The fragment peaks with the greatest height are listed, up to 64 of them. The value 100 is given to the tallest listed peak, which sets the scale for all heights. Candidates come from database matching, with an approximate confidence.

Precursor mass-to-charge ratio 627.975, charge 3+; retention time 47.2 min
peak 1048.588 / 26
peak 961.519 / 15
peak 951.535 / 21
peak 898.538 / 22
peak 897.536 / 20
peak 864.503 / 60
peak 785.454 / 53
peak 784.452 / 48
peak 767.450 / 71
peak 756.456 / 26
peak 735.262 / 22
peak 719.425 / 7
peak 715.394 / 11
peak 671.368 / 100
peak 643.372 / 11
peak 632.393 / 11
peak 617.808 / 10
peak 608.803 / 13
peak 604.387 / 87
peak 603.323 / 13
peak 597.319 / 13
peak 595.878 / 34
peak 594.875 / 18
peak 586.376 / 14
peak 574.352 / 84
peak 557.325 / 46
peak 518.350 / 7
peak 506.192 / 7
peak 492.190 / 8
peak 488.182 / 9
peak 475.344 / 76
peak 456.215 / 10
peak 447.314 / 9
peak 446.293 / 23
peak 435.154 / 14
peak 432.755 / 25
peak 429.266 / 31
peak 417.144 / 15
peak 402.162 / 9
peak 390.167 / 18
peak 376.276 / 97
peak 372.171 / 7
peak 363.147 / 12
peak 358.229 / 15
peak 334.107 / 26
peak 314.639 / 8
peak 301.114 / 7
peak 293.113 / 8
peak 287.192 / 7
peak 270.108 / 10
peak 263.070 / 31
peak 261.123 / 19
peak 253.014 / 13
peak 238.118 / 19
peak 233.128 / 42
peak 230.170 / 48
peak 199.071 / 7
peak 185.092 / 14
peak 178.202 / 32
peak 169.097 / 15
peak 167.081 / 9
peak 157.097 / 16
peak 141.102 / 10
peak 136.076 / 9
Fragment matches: 376.276 (y1 +K(+229.16)), 475.344 (y2 +V), 604.387 (y3 +E), 767.450 (y4 +Y), 864.503 (y5 +P), 432.755 (y5^2+), 951.535 (y6 +S), 1048.588 (y7 +P), 263.070 (b2 +M(+15.99)D), 334.107 (b3 +A), 435.154 (b4 +T), 506.192 (b5 +A), 735.262 (b7 +ND), 586.376 (y3-H2O), 199.071 (b2-CH4SO), 270.108 (b3-CH4SO), 417.144 (b4-H2O), 488.182 (b5-H2O), 301.114 (internal-AND), 390.167 (internal-PYE), 402.162 (internal-TAND), 136.076 (immonium Y), 230.170 (intact tag)
Candidate sequences: {"M(+15.99)DATANDVPSPYEVK(+229.16)": "high, 99%"}
Molecular formula: C78[13C]4H129N18[15N]O29S; Calculated mass: 1880.9029 Da; Cleavages seen: 12 of 14; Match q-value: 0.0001; From protein: Protein disulfide-isomerase A3 (Pdia3, P27773); Protein positions: 434-448; Protein's organism: Mus musculus; Order not fixed by the main ion series: M1-D2, N6-D7

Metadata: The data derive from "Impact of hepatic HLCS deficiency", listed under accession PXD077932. This one is from Mus musculus. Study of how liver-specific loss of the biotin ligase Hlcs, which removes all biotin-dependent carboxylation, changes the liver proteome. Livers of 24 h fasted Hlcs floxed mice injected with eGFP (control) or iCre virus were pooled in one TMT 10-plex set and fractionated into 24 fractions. The sample: run type: fraction series; material: liver; genotype: Hlcs floxed; time: 24 h fasted; tmt mix: eGFP-injected control and iCre-injected Hlcs liver knockout; fraction: 6. The proteins had been digested by trypsin. MS2 spectra: HCD, acquired on Orbitrap Fusion Lumos.